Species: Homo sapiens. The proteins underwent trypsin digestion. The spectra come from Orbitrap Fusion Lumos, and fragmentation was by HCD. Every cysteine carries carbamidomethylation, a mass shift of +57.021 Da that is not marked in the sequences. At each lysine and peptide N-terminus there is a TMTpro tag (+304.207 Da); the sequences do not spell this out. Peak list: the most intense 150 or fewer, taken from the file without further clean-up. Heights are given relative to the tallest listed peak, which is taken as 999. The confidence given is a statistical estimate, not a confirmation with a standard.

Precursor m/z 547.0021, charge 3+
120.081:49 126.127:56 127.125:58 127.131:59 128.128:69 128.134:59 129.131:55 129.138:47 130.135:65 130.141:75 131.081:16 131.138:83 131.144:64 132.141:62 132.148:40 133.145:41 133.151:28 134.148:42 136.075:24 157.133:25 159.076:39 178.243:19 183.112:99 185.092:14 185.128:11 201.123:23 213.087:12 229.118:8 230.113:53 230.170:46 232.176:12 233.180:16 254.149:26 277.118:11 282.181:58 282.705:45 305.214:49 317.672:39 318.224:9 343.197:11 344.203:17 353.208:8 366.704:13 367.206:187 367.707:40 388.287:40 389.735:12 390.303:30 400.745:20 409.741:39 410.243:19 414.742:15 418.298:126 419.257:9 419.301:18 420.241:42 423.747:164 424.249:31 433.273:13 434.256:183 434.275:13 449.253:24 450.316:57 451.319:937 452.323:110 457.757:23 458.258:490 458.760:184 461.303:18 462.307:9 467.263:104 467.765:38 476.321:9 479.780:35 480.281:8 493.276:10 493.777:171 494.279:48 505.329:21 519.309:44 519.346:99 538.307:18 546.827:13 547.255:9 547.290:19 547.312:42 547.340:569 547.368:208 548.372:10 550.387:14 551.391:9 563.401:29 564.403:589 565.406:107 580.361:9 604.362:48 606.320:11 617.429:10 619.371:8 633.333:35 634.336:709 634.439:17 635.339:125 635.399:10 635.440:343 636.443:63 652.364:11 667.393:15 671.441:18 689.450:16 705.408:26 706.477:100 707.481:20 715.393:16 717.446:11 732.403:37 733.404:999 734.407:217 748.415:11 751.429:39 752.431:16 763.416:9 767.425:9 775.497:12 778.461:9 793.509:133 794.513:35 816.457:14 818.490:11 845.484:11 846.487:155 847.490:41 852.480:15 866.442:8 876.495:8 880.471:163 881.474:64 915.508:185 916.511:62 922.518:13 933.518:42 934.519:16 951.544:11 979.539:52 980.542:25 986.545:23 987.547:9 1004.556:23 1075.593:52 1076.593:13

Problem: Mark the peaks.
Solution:
126.127 tag reporter
127.125 tag reporter
127.131 tag reporter
128.128 tag reporter
128.134 tag reporter
129.131 tag reporter
129.138 tag reporter
130.135 tag reporter
130.141 tag reporter
131.081 internal SA-CO
131.138 tag reporter
131.144 tag reporter
132.141 tag reporter
132.148 tag reporter
133.145 tag reporter
133.151 tag reporter
134.148 tag reporter
157.133 internal AL-CO
159.076 internal SA
183.112 internal LS-H2O
185.128 internal AL
201.123 internal LS
230.113 internal SAA
282.705 y2^2
305.214 whole tag
318.224 y3^2
343.197 internal LSAA
420.241 b1
451.319 y1
452.323 y1 13C
519.309 b2
564.403 y2
565.406 y2 13C
617.429 y3-H2O
634.336 b3
635.339 b3 13C
635.440 y3
636.443 y3 13C
689.450 y4-NH3
705.408 a4
706.477 y4
707.481 y4 13C
715.393 b4-H2O
733.404 b4
734.407 b4 13C
775.497 y5-H2O
793.509 y5
794.513 y5 13C
818.490 a5
846.487 b5
847.490 b5 13C
915.508 b6-H2O
916.511 b6-H2O 13C
933.518 b6
934.519 b6 13C
986.545 b7-H2O
987.547 b7-H2O 13C
1004.556 b7
1075.593 b8
1076.593 b8 13C

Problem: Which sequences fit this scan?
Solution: DVDVLSAALK 99%